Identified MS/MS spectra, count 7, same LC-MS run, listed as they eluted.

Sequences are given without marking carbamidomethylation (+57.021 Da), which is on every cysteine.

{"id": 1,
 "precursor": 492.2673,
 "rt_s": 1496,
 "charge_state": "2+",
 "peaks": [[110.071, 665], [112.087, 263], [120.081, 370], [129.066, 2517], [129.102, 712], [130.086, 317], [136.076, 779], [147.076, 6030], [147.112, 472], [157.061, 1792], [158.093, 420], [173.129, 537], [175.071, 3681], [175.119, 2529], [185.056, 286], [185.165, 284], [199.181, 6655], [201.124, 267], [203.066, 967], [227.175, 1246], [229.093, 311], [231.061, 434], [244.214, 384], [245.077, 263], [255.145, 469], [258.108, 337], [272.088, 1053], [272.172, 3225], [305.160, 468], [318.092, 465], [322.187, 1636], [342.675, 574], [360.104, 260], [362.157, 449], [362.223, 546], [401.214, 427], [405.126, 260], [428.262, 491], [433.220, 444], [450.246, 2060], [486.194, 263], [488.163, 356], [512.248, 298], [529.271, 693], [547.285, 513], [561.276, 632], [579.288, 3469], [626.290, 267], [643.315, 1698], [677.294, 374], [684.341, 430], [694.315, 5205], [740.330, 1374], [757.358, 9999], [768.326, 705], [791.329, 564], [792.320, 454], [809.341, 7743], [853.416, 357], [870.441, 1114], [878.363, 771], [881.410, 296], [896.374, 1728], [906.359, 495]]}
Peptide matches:
  LINNQEPR, confident, 99%
Matched intensity: 37% | Bond coverage: 7 of 7 | Measured neutral mass: 982.520 Da | Residues the ladder does not order: none
Peaks accounted for: immonium R-NH3 at 112.087; y1-NH3 at 158.093; y1 at 175.119; a2 at 199.181; b2 at 227.175; y2-NH3 at 255.145; y2 at 272.172; y3 at 401.214; NNQE internal at 486.194; y4-NH3 at 512.248; y4 at 529.271; y5-NH3 at 626.290; y5 at 643.315; y6-NH3 at 740.330; y6 at 757.358; y7-NH3 at 853.416; y7 at 870.441
Another precursor seems to contribute: SSDDEQFR (2+, m/z 492.21): b2 at 175.071; y2 at 322.187; b4 at 405.126; y3 at 450.246; y4 at 579.288; y5 at 694.315; y6 at 809.341; y7 at 896.374

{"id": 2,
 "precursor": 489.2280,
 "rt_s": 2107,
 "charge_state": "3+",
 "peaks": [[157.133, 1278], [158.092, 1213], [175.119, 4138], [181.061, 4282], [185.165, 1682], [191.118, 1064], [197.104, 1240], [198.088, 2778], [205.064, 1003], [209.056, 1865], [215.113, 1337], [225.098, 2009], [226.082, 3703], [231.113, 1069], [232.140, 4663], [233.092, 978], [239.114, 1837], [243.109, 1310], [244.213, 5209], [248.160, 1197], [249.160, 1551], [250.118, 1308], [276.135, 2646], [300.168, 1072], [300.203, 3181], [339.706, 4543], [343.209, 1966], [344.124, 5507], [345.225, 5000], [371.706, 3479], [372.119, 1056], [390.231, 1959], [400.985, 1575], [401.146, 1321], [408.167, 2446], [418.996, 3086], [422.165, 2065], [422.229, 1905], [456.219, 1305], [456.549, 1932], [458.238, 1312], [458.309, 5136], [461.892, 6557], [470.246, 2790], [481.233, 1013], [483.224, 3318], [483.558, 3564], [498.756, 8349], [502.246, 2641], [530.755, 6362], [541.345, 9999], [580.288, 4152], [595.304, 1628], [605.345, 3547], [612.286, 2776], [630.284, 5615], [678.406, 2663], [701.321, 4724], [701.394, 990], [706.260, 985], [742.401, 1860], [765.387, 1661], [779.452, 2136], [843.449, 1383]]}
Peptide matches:
  QNYGCTHM[Oxidation]IIGR, confident, 99%
Matched intensity: 56% | Bond coverage: 10 of 11 | Measured neutral mass: 1464.662 Da | Residues the ladder does not order: Q1-N2
Peaks accounted for: y1-NH3 at 158.092; y1 at 175.119; a2 at 215.113; b2-H2O at 225.098; b2-NH3 at 226.082; y2 at 232.140; b2 at 243.109; y6-CH4SO(2+) at 339.706; y3 at 345.225; y6(2+) at 371.706; y7-CH4SO(2+) at 390.231; b7-H2O(2+) at 422.165; y7(2+) at 422.229; y4 at 458.309; y8-CH4SO(2+) at 470.246; parent-H2O(3+) at 483.224; parent-H2O(3+) 13C at 483.558; y9-CH4SO(2+) at 498.756; y8(2+) at 502.246; y9(2+) at 530.755; y5-CH4SO at 541.345; y10-CH4SO(2+) at 580.288; y5 at 605.345; y10(2+) at 612.286; y6-CH4SO at 678.406; b6-H2O at 706.260; y6 at 742.401; y7-CH4SO at 779.452; y7 at 843.449

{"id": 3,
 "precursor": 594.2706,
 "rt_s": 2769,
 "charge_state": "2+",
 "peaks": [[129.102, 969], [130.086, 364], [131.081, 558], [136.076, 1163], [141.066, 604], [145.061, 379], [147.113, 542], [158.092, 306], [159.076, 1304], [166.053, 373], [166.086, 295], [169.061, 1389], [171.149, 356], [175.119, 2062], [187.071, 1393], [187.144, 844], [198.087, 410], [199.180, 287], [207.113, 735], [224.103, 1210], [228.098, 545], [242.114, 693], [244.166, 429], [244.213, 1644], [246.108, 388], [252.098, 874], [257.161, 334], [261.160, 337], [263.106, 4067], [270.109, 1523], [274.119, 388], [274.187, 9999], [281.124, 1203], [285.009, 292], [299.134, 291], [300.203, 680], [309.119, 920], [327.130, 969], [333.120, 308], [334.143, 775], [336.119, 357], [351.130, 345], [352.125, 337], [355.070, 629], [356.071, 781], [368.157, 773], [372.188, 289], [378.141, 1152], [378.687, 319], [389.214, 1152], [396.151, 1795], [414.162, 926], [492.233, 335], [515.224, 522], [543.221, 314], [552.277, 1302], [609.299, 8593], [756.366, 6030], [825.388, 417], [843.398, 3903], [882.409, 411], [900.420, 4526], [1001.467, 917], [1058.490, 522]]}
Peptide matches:
  EGTGSFGYDVR, confident, 99%
Matched intensity: 67% | Bond coverage: 10 of 10 | Measured neutral mass: 1186.527 Da | Residues the ladder does not order: none
Peaks accounted for: immonium Y at 136.076; GS internal at 145.061; y1-NH3 at 158.092; a2 at 159.076; b2-H2O at 169.061; y1 at 175.119; b2 at 187.071; TGS-H2O internal at 228.098; TGS internal at 246.108; y2-NH3 at 257.161; b3-H2O at 270.109; y2 at 274.187; b4-H2O at 327.130; GYD internal at 336.119; FGY internal at 368.157; y3-NH3 at 372.188; y6(2+) at 378.687; y3 at 389.214; b5-H2O at 414.162; y9-H2O(2+) at 492.233; y4 at 552.277; y5 at 609.299; y6 at 756.366; y7-H2O at 825.388; y7 at 843.398; y8-H2O at 882.409; y8 at 900.420; y9 at 1001.467; y10 at 1058.490

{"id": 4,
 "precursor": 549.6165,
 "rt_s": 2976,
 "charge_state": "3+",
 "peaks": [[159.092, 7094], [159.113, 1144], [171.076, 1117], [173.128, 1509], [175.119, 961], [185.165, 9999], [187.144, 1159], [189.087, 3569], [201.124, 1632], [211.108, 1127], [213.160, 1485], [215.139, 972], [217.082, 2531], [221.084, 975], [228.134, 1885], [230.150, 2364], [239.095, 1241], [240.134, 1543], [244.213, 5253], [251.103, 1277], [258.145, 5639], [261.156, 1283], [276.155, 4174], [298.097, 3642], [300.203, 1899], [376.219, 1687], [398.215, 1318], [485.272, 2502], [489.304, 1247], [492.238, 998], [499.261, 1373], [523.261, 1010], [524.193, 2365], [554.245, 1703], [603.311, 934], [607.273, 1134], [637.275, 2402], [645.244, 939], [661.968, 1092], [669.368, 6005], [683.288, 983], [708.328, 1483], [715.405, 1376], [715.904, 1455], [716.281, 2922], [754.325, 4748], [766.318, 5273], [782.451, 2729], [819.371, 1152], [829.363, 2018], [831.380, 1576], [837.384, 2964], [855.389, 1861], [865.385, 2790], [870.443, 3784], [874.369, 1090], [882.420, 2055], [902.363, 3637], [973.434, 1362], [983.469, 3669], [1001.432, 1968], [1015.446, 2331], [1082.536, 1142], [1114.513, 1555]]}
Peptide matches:
  HCPEIEVIGLTHNK, confident, 99%
Matched intensity: 20% | Bond coverage: 9 of 13 | Measured neutral mass: 1645.828 Da | Residues the ladder does not order: H1-C2, P3-E4, G9-L10, N13-K14
Peaks accounted for: y2 at 261.156; b2 at 298.097; y3 at 398.215; y4 at 499.261; b4 at 524.193; b5 at 637.275; y6 at 669.368; b6 at 766.318; y7 at 782.451; b7 at 865.385

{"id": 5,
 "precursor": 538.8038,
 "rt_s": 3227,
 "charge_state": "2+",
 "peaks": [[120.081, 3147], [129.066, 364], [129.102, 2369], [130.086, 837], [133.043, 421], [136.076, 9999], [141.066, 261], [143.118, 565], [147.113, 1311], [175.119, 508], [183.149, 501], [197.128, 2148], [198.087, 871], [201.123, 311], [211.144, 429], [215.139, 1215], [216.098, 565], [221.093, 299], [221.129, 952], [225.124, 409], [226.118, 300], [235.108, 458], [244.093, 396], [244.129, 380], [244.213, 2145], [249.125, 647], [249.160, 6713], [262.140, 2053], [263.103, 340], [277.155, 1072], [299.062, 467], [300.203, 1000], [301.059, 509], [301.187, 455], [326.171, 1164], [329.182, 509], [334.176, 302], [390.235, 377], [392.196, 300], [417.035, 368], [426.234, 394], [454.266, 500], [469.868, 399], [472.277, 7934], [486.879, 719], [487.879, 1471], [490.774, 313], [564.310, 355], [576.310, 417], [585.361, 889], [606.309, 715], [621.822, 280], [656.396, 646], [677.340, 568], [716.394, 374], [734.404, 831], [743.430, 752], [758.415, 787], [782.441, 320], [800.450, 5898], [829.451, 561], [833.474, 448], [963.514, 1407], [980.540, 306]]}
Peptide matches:
  LYGSALPIDK, confident, 99%
Matched intensity: 64% | Bond coverage: 8 of 9 | Measured neutral mass: 1075.593 Da | Residues the ladder does not order: P7-I8
Peaks accounted for: y1-H2O at 129.102; y1-NH3 at 130.086; immonium Y at 136.076; y1 at 147.113; LP-CO internal at 183.149; GSA-H2O internal at 198.087; LP internal at 211.144; GSA internal at 216.098; YG internal at 221.093; y2-H2O at 244.129; a2 at 249.160; y2 at 262.140; b2 at 277.155; PID internal at 326.171; GSAL internal at 329.182; b3 at 334.176; y4-H2O at 454.266; y4 at 472.277; y5 at 585.361; y6 at 656.396; y7 at 743.430; y8-H2O at 782.441; y8 at 800.450; y9 at 963.514

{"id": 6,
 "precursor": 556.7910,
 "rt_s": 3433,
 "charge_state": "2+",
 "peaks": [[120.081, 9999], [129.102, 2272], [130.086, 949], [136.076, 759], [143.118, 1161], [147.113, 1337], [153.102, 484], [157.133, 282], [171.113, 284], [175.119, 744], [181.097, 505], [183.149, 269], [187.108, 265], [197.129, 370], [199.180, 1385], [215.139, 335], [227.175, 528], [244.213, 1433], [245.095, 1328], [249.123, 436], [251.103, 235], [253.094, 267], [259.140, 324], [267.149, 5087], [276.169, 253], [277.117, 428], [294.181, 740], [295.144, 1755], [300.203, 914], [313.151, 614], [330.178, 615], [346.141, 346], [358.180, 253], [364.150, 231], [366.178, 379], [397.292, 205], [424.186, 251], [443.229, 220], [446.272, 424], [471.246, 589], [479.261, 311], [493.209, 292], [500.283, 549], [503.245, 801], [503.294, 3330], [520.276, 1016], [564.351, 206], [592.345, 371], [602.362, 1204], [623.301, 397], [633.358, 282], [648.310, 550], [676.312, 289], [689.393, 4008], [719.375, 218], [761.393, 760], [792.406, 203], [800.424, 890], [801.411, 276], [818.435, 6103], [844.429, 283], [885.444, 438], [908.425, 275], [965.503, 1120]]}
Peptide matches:
  FFESVGGITR, confident, 99%
Matched intensity: 63% | Bond coverage: 8 of 9 | Measured neutral mass: 1111.567 Da | Residues the ladder does not order: G7-I8
Peaks accounted for: immonium F at 120.081; GI-CO internal at 143.118; GI internal at 171.113; y1 at 175.119; SV internal at 187.108; IT-H2O internal at 197.129; IT internal at 215.139; FE-CO internal at 249.123; y2-NH3 at 259.140; a2 at 267.149; y2 at 276.169; FE internal at 277.117; b2 at 295.144; FES-H2O internal at 346.141; FES internal at 364.150; b3 at 424.186; y4 at 446.272; b4-H2O at 493.209; y5 at 503.294; y6 at 602.362; y7 at 689.393; y8-H2O at 800.424; y8-NH3 at 801.411; y8 at 818.435; y9 at 965.503

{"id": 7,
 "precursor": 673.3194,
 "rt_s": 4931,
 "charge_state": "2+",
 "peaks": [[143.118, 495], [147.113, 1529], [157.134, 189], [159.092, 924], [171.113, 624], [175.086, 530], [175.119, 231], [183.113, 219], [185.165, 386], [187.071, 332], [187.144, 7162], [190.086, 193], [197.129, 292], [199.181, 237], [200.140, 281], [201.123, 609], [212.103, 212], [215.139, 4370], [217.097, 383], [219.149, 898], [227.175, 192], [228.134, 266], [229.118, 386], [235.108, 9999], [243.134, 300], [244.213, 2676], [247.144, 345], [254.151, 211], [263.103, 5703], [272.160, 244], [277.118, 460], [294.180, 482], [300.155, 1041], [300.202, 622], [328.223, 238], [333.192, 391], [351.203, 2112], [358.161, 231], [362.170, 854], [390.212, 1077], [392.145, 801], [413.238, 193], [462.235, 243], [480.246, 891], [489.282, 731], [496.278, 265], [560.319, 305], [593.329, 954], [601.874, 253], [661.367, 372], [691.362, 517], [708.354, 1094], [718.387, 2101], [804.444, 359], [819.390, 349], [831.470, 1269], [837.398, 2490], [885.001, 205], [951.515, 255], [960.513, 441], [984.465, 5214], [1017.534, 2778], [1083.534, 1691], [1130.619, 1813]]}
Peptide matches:
  DFVFEDLEGFK, confident, 99%
Matched intensity: 53% | Bond coverage: 9 of 10 | Measured neutral mass: 1344.624 Da | Residues the ladder does not order: D1-F2
Peaks accounted for: y1 at 147.113; EG internal at 187.071; DL-CO internal at 201.123; FV-CO internal at 219.149; DL internal at 229.118; a2 at 235.108; LE internal at 243.134; FV internal at 247.144; b2 at 263.103; FE internal at 277.118; y2 at 294.180; LEG internal at 300.155; y3 at 351.203; EDL internal at 358.161; b3 at 362.170; FED internal at 392.145; y4-H2O at 462.235; y4 at 480.246; y5 at 593.329; y6 at 708.354; y7-H2O at 819.390; y7 at 837.398; y8 at 984.465; y9 at 1083.534
Another precursor seems to contribute: TLLGELGTAVGWK (2+, m/z 672.88): b2 at 215.139; b3 at 328.223; y2 at 333.192; y3 at 390.212; y4 at 489.282; y5 at 560.319; y6 at 661.367; y7 at 718.387; y8 at 831.470; y9 at 960.513; y10 at 1017.534; y11 at 1130.619

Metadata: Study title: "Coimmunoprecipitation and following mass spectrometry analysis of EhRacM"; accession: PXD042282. The material is from Entamoeba histolytica HM-1:IMSS. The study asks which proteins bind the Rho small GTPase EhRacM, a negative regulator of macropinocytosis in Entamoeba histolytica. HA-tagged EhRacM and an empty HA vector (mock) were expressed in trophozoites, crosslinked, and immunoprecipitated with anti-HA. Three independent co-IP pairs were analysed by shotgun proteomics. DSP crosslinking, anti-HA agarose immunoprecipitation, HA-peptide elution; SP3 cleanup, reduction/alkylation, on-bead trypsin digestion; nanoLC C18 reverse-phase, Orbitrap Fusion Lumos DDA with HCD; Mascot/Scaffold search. Experimental condition: strain: HM-1:IMSS; material: trophozoites; genotype: empty vector (pEhEx-HA mock); treatment: DSP crosslinking; medium: BIS medium; extract: anti-HA co-immunoprecipitation eluate. The protein sample was treated with trypsin for digestion. These spectra were measured on Orbitrap Fusion Lumos.